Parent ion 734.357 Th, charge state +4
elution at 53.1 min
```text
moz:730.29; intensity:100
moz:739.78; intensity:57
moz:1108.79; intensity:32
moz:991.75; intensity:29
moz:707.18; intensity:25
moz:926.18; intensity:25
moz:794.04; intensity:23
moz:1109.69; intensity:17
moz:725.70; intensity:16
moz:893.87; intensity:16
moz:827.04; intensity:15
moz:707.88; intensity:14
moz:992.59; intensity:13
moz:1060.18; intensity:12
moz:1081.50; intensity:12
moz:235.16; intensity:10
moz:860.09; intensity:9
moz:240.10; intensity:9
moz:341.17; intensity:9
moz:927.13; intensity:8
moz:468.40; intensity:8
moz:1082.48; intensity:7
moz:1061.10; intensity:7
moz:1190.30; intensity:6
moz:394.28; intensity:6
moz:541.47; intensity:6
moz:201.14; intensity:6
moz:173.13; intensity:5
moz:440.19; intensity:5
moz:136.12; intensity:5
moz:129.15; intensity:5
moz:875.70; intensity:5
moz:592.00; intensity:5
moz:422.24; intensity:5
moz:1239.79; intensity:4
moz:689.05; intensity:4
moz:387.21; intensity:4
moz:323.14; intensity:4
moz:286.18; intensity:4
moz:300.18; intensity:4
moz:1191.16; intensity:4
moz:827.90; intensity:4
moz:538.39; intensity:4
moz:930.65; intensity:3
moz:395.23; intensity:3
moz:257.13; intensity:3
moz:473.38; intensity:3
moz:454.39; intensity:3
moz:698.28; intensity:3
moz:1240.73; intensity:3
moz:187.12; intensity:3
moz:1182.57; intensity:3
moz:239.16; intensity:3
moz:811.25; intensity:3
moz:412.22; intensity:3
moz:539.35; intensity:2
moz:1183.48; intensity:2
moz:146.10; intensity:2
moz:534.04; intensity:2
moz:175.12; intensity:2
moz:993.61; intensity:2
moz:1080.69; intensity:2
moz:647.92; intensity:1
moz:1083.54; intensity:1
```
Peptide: QQTVVYPHMTEEDRYEVDQLQGLR [almost certain, 99%]
Molecular formula: C126H196N36O43S
Matched intensity: 66%
Cleavages seen: 13 of 23
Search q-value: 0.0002
Observed mass: 2933.399 Da
Peak labels: 730.29 -> prec-H2O++++ | 739.78 -> y18+++ | 1108.79 -> y18++ | 991.75 -> y16++ | 707.18 -> y17+++ | 926.18 -> y15++ | 794.04 -> y19+++ | 893.87 -> y22+++ | 827.04 -> y20+++ | 1060.18 -> y17++ | 860.09 -> y21+++ | 240.10 -> b2-NH3 | 341.17 -> b3-NH3 | 1190.30 -> y19++ | 173.13 -> y3++ | 440.19 -> b4-NH3 | 136.12 -> Y immonium | 875.70 -> y14++ | 1239.79 -> y20++ | 689.05 -> y11++ | 538.39 -> b5-H2O | 257.13 -> b2 | 473.38 -> y4 | 239.16 -> b2-H2O | 175.12 -> y1

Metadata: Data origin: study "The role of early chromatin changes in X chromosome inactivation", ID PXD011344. Species of origin: Mus musculus. Sample details: strain: TX1072 female embryonic stem cell line or derived clone; material: embryonic stem cell nuclear extract; extract: anti-FLAG immunoprecipitation, on-bead digest. Protein cleavage by trypsin. Recorded with HCD fragmentation (instrument: Orbitrap Fusion). Fragment tolerance: 0.5 m/z.